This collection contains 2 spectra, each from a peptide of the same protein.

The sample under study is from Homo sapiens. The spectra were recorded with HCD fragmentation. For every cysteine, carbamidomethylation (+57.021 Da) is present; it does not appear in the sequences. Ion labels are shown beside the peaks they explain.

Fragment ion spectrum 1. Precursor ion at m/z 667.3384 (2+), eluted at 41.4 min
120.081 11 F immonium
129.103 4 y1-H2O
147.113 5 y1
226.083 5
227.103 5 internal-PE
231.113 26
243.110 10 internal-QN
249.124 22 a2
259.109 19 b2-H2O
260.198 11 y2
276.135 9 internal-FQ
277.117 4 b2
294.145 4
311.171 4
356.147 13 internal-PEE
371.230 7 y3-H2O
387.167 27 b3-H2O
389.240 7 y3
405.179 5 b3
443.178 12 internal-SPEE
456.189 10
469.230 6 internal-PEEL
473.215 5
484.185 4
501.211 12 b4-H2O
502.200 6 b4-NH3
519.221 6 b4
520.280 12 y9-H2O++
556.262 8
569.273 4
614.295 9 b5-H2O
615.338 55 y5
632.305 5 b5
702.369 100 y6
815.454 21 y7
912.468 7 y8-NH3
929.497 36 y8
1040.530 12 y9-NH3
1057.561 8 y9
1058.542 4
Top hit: EFQNISPEELK
Confidence in the match: 0.99
Alternatives: none

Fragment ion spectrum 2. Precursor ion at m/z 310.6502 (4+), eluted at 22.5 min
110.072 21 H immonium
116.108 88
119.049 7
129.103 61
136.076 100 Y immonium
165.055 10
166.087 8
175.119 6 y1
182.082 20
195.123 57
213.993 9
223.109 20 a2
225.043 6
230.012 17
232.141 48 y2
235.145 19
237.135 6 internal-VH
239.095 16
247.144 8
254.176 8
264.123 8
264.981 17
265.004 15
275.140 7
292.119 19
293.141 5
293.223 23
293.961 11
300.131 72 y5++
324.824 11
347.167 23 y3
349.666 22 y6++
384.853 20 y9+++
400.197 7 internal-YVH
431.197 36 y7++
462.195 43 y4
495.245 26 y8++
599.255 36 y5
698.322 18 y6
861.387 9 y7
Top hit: SYKYVHDDGR
Confidence in the match: 0.99
Alternatives: none

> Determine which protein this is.
Glia maturation factor gamma (GMFG, O60234).

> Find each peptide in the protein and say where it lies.
EFQNISPEELK (48-58), SYKYVHDDGR (72-81).

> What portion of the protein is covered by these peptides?
They cover 15% of the protein, 21 of its 142 residues.